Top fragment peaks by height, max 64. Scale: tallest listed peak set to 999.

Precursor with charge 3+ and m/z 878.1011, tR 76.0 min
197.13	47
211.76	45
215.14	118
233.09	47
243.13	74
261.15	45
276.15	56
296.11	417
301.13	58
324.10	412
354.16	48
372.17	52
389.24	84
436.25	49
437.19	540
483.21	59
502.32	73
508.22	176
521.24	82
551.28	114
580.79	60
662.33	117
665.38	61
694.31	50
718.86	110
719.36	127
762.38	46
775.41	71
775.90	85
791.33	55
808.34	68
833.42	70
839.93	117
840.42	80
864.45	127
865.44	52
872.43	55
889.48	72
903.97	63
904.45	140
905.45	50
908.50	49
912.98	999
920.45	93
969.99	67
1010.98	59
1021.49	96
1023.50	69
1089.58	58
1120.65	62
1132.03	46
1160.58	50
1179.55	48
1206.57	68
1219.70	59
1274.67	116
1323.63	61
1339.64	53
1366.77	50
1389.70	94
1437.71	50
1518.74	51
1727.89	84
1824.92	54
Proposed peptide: C(+57.02)YLAWNPPLQDGGASISHYIIEK
Est. probability: 99%
Error: +0.9 ppm | Share of listed intensity explained: 61% | Bonds covered: 14 of 22 | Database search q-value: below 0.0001
Peak assignments:
197.13	47 "?"
211.76	45 "?"
215.14	118 "?"
233.09	47 "?"
243.13	74 "?"
261.15	45 "?"
276.15	56 "y2+"
296.11	417 "a2+"
301.13	58 "internal-WN"
324.10	412 "b2+"
354.16	48 "?"
372.17	52 "?"
389.24	84 "y3+"
436.25	49 "internal-PPLQ"
437.19	540 "b3+"
483.21	59 "?"
502.32	73 "y4+"
508.22	176 "b4+"
521.24	82 "?"
551.28	114 "internal-PPLQD"
580.79	60 "?"
662.33	117 "?"
665.38	61 "y5+"
694.31	50 "b5+"
718.86	110 "?"
719.36	127 "?"
762.38	46 "?"
775.41	71 "?"
775.90	85 "?"
791.33	55 "?"
808.34	68 "b6+"
833.42	70 "?"
839.93	117 "?"
840.42	80 "?"
864.45	127 "y16++"
865.44	52 "?"
872.43	55 "precursor-NH3+++"
889.48	72 "y7+"
903.97	63 "y17-H2O++"
904.45	140 "y17-NH3++"
905.45	50 "?"
908.50	49 "?"
912.98	999 "y17++"
920.45	93 "?"
969.99	67 "y18++"
1010.98	59 "?"
1021.49	96 "?"
1023.50	69 "?"
1089.58	58 "y9+"
1120.65	62 "?"
1132.03	46 "?"
1160.58	50 "?"
1179.55	48 "?"
1206.57	68 "?"
1219.70	59 "?"
1274.67	116 "y12+"
1323.63	61 "?"
1339.64	53 "?"
1366.77	50 "?"
1389.70	94 "y13+"
1437.71	50 "?"
1518.74	51 "?"
1727.89	84 "y16+"
1824.92	54 "y17+"
Looks chimeric with: ELEEISERLEEAGGATSAQIEMNK/3 at m/z 878.76, with b2+ 243.13, y2+ 261.15, y4+ 521.24, y6+ 762.38, y7+ 833.42, y8+ 920.45, y9+ 1021.49, y12+ 1206.57

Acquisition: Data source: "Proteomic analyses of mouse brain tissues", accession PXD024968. organism=Mus musculus. Digested with trypsin. The measurements used Q Exactive HF as the mass spectrometer and HCD for fragmentation.